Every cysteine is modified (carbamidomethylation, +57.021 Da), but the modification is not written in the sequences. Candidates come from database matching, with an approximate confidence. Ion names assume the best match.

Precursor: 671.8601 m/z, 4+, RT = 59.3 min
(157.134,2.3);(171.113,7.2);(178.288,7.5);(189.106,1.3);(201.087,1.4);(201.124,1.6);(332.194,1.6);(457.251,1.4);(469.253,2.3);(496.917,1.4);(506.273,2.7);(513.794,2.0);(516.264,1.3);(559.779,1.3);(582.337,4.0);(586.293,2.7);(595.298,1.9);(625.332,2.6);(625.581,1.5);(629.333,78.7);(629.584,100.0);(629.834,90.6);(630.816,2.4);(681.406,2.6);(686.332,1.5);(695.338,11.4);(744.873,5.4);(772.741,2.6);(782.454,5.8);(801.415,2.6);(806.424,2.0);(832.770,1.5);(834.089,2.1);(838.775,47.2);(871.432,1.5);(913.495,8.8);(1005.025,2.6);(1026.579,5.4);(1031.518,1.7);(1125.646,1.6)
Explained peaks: none made
Candidate: no confident match
Neutral mass: 2683.411 Da

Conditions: Sample organism: Escherichia coli. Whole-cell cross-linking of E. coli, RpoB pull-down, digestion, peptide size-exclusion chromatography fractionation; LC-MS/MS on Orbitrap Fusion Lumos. Experimental condition: fraction: peptide SEC fraction 6. Digestion was done with trypsin. Instrument: Orbitrap Fusion Lumos (fragmentation by HCD).